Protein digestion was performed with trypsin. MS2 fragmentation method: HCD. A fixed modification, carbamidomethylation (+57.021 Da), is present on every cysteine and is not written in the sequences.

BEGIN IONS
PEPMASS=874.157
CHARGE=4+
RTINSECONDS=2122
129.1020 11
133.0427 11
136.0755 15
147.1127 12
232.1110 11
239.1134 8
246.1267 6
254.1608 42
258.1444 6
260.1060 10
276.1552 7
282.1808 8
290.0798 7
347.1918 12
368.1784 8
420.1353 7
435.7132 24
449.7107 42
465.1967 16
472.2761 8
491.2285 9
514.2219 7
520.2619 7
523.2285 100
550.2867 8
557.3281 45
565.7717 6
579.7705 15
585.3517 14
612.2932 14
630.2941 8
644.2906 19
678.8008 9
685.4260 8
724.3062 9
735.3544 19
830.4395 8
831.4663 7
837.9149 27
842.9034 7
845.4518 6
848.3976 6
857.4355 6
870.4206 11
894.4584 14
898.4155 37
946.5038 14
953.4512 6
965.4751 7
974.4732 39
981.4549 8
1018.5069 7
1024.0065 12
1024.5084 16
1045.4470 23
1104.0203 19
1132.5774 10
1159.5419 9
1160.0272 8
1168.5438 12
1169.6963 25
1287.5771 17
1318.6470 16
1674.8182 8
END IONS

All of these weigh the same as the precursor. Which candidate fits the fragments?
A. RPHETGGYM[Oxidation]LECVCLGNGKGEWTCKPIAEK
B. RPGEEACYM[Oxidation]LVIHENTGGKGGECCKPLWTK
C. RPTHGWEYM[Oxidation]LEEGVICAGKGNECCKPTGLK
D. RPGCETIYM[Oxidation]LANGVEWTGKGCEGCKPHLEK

Candidate A: RPHETGGYM[Oxidation]LECVCLGNGKGEWTCKPIAEK.

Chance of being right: 0.99
Fragment matches: y1-H2O 129.1020; imm. C(cam) 133.0427; imm. Y 136.0755; y1 147.1127; int. CV-CO 232.1110; b2 254.1608; y2-H2O 258.1444; int. CV 260.1060; y2 276.1552; int. PIA 282.1808; int. EC 290.0798; y3 347.1918; b7^2 368.1784; int. CVC 420.1353; b8^2 449.7107; b9-H2O^2 514.2219; b4 520.2619; b9^2 523.2285; y5 557.3281; b10^2 579.7705; b11^2 644.2906; y6 685.4260; b12^2 724.3062; b7 735.3544; y15^2 837.9149; y7 845.4518; a8 870.4206; y16^2 894.4584; b8 898.4155; y8 946.5038; y17-H2O^2 965.4751; y17^2 974.4732; b9-CH4SO 981.4549; y18^2 1024.0065; y18^2 iso1 1024.5084; b9 1045.4470; y19^2 1104.0203; y9 1132.5774; y20-H2O^2 1159.5419; y20-NH3^2 1160.0272; y20^2 1168.5438; b11 1287.5771; y11 1318.6470; y15 1674.8182